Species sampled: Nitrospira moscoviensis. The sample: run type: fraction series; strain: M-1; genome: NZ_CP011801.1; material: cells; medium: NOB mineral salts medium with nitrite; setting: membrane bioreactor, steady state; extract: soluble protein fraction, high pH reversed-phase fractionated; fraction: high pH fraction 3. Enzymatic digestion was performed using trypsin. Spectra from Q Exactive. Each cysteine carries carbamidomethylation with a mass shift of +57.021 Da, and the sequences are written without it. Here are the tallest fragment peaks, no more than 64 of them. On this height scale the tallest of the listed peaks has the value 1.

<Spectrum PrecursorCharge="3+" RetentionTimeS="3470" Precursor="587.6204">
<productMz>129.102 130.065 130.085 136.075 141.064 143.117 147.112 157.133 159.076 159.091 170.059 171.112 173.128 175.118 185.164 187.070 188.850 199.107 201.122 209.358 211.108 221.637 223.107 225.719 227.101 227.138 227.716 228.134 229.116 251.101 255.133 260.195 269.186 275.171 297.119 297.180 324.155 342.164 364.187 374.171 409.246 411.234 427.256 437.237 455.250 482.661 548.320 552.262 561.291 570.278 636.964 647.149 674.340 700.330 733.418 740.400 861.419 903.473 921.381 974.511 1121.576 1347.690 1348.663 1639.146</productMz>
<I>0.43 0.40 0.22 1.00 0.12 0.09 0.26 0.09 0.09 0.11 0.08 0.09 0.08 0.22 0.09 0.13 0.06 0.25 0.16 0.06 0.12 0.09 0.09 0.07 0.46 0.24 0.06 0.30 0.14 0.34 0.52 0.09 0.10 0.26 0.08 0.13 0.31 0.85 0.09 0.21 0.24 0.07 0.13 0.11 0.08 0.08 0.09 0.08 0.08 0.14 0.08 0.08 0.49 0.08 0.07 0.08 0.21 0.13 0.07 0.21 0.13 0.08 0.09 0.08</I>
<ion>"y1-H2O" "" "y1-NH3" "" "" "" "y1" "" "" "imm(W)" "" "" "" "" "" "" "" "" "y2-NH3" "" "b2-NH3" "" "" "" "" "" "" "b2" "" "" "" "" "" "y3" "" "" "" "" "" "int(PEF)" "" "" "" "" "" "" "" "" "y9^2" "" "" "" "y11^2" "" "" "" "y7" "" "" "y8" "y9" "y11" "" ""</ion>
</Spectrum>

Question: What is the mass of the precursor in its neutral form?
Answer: The calculation (m/z − 1.00728) × 3 returns 1759.839 Da.

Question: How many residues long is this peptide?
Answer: 15 residues long.

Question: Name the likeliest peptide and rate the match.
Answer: {"VQGEPEFLWERDGAK": 0.99}

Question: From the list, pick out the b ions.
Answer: b2.

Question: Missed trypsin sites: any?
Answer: Missed cleavages: 1; C-terminal to R11.

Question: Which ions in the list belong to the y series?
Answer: y1, y3, y7, y8, y9 and y11.

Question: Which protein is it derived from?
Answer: Corrinoid adenosyltransferase (yvqK, A0A0K2GBC6), residues 181 to 195.